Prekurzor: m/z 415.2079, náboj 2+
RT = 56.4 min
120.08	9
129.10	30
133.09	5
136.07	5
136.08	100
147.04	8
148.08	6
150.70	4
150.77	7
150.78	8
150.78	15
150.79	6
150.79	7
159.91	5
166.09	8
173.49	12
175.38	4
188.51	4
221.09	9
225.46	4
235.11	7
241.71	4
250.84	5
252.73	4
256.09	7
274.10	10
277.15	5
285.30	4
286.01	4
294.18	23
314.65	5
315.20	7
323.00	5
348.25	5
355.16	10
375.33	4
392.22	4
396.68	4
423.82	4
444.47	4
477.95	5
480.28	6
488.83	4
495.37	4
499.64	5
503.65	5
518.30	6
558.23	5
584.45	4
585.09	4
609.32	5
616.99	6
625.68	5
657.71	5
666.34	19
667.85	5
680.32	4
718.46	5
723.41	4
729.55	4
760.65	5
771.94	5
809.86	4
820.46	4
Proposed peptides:
1. YGESVKF [99%]
Molecular formula: C39H56N8O12
Calculated monoisotopic mass: 828.4018 Da
Bonds covered: 5 of 6
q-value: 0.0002
Protein's organism: Chlamydomonas reinhardtii
Precursor neutral mass: 828.401 Da
Order not shown by the fragments: S4-V5
Explained peaks: 136.08 is Y immonium; 294.18 is y2; 666.34 is y6; 274.10 is internal-GES; 120.08 is F immonium; 221.09 is b2; 166.09 is y1; 256.09 is internal-GES-H2O; 315.20 is internal-SVK; 148.08 is y1-H2O; 480.28 is y4; 609.32 is y5; 277.15 is y2-NH3

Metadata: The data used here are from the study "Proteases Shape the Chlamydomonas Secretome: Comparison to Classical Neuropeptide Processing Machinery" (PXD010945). The material is from Chlamydomonas reinhardtii. Recorded for this sample: material: soluble secretome of mating gametes; extract: SDS-PAGE gel slice, tryptic digest. The digesting enzyme was trypsin. What were the spectra measured on? Orbitrap Fusion.